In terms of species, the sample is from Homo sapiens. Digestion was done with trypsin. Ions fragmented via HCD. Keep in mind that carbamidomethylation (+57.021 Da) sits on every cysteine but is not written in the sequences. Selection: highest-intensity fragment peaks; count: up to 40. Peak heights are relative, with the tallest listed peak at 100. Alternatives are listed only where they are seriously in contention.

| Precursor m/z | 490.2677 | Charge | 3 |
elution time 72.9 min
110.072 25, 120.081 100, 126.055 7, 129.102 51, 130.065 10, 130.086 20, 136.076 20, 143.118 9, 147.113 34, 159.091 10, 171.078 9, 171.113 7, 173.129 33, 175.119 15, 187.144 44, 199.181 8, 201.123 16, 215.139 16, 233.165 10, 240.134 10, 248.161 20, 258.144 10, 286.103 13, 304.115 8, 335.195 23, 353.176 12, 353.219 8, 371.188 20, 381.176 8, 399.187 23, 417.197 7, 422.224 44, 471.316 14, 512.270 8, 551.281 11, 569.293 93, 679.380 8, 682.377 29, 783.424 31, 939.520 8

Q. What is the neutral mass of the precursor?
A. It comes to 1467.781 Da, via (m/z − 1.00728) × 3.

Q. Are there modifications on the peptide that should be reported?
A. No modification to report.

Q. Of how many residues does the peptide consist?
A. A total of 14 residues.

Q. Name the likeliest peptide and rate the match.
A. ESSIIGVTLFSSTK
Conf.: near certain, 99%
Competing matches: -

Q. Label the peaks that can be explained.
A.
ion	m/z
y1+	147.113
y2+	248.161
y3+	335.195
y4+	422.224
y5+	569.293
y6+	682.377
y7+	783.424
y9+	939.520
b3+	304.115
b4+	417.197
y1-H2O+	129.102
y1-NH3+	130.086
y5-H2O+	551.281
b3-H2O+	286.103
b4-H2O+	399.187
b5-H2O+	512.270
internal IG-CO	143.118
internal IG	171.113
internal SI-CO	173.129
internal TL-CO	187.144
internal SI	201.123
internal TL	215.139
internal GVT-H2O	240.134
internal GVT	258.144
imm. F	120.081

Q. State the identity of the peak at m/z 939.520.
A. The ion observed at m/z 939.520 is y9+. It represents the last 9 residues (GVTLFSSTK), charge 1+.

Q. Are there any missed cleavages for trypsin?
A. Zero.